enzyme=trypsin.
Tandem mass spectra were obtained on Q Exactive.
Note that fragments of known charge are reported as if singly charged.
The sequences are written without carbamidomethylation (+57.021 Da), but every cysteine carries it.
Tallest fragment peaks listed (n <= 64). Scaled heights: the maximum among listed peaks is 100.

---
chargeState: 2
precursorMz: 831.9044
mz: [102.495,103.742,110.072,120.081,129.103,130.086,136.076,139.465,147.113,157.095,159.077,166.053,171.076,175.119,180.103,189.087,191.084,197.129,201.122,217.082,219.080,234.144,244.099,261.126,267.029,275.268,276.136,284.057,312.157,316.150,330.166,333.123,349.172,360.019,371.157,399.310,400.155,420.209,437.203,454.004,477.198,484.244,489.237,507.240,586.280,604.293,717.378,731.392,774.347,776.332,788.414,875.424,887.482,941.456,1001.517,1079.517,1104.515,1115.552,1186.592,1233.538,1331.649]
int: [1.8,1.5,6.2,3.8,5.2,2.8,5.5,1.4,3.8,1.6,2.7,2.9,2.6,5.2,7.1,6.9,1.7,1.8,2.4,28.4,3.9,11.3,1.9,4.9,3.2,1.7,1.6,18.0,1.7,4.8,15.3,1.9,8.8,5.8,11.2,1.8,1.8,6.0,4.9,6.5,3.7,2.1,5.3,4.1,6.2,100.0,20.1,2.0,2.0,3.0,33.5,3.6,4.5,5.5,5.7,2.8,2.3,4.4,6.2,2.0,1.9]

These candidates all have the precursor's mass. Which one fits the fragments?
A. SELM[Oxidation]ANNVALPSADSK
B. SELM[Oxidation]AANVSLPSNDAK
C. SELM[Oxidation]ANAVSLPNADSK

A; SELM[Oxidation]ANNVALPSADSK.

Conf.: 0.99
Peak annotations:
604.293	y6
788.414	y8
217.082	b2
717.378	y7
330.166	b3
234.144	y2
371.157	int(PSAD)
349.172	y3
189.087	a2
586.280	y6-H2O
1186.592	y12
420.209	y4
1001.517	y10
129.103	y1-H2O
261.126	int(LM[Oxidation])
887.482	y9
507.240	y5
219.080	int(M[Oxidation]A)
147.113	y1
477.198	b4
776.332	b7
130.086	y1-NH3
159.077	int(SA)
333.123	int(M[Oxidation]AN)
191.084	int(M[Oxidation]A-CO)
312.157	b3-H2O